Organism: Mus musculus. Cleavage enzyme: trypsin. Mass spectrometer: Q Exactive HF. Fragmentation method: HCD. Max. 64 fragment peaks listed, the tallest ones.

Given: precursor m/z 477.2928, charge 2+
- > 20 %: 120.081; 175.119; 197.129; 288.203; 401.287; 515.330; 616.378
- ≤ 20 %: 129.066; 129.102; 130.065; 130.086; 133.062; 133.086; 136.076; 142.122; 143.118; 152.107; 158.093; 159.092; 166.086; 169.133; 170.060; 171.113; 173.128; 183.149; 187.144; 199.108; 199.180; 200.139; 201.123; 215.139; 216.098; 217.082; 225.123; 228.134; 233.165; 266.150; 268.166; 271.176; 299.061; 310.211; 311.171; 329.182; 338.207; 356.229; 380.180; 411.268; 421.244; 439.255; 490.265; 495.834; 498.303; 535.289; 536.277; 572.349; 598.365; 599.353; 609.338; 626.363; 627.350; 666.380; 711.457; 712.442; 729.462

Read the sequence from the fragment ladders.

The neutral mass of the precursor (m/z 477.2928, 2+) is 952.571 Da.

With water plus a proton (19.018) as the starting point, the y ladder from the C-terminus reads:
y1 175.119: +156.101 = R
y2 288.203: +113.084 = L/I
y3 401.287: +113.084 = L/I
y4 515.330: +114.043 = N
y5 616.378: +101.048 = T
y6 729.462: +113.084 = L/I
Step from the final y ion to the whole peptide (MH+): 224.12 = a gap, not read here

b series from the N-terminal end, starting value H+ (1.007):
b(n) 225.123: +224.116 = a gap, not read here
b(n) 338.207: +113.084 = L/I
b(n) 439.255: +101.048 = T
b(n) 666.380: +227.125 = possibly A + R, or L/I + N, or Q + V (order not shown)
What remains between the final b ion and the whole peptide (MH+, less water)? 269.19 = possibly L/I + R (order not shown)

Together the steps give {224.116}LTNLLR, with each open stretch written as its mass. Any L could be I.

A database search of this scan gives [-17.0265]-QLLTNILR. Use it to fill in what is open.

[-17.0265]-QL weighs 224.116, for the gap of 224.116.
Total: 952.571 Da calculated, 952.571 Da from the precursor.

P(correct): 99%
Identified fragments: 616.38: y5, 515.33: y4, 175.12: y1, 288.20: y2, 197.13: a2, 401.29: y3, 215.14: int(LT), 216.10: int(TN), 187.14: int(LT-28), 271.18: y2-17, 729.46: y6, 439.26: b4, 329.18: int(LTN), 599.35: y5-17, 338.21: b3, 498.30: y4-17, 421.24: b4-18, 228.13: int(NI), 225.12: b2, 712.44: y6-17, 200.14: int(NI-28), 310.21: a3, 158.09: y1-17, 311.17: int(LTN-18), 711.46: y6-18, 598.37: y5-18, 535.29: b5-18, 356.23: y6-18^2, 666.38: b6, 536.28: b5-17